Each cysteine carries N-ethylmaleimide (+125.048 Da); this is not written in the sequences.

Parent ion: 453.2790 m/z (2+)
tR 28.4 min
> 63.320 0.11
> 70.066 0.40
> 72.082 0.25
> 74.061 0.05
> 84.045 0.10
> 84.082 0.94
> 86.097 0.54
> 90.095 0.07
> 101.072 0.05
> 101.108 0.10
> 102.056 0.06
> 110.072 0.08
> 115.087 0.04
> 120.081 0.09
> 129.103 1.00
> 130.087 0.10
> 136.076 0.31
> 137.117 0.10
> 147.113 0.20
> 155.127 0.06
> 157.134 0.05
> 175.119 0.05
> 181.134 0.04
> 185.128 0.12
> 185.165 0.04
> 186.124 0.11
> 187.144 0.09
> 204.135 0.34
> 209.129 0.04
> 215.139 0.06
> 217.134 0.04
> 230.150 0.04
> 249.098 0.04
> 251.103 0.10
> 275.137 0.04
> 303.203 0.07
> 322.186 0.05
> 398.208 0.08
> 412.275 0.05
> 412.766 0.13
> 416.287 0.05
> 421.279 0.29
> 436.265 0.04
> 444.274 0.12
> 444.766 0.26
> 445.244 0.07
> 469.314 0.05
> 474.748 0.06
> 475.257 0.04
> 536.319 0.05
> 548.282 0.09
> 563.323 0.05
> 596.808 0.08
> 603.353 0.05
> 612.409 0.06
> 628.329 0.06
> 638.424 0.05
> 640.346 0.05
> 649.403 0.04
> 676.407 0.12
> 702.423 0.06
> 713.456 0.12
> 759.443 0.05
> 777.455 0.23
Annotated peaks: 72.082 [immonium V]; 74.061 [immonium T]; 84.082 [immonium K-NH3]; 86.097 [immonium L/I]; 101.108 [a1]; 129.103 [y1-H2O]; 130.087 [y1-NH3]; 147.113 [y1]; 186.124 [y2-H2O]; 204.135 [y2]; 230.150 [b2]; 303.203 [y3]; 416.287 [y4]; 421.279 [prec-CH4SO(2+)]; 444.274 [prec-H2O(2+)]; 444.766 [prec-NH3(2+)]; 475.257 [internal TLM[+15.9949]L]; 563.323 [y5]; 603.353 [b5]; 612.409 [y6-CH4SO]; 638.424 [b6-CH4SO]; 676.407 [y6]; 702.423 [b6]; 713.456 [y7-CH4SO]; 759.443 [b7]; 777.455 [y7]
Proposed sequence: KTLM[+15.9949]LVGK
Confidence: firm, 99%
Lower-ranked matches: none found
Modified residues: oxidation on M4; Molecular formula: C40H76N10O11S; Precursor error: +2.1 ppm; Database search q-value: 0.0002; From protein: Dipeptidase B, isoform A (Dip-B, Q9VFQ9); Measured neutral mass: 904.543 Da

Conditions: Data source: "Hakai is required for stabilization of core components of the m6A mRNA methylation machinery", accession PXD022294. The biological source of the sample is Drosophila melanogaster. Experimental condition: strain: S2R+; material: cells; silac mix: Hakai knockdown (heavy) vs lacZ control knockdown (light), forward. Proteins were digested with trypsin. How were the spectra acquired? On Q Exactive Plus, using HCD.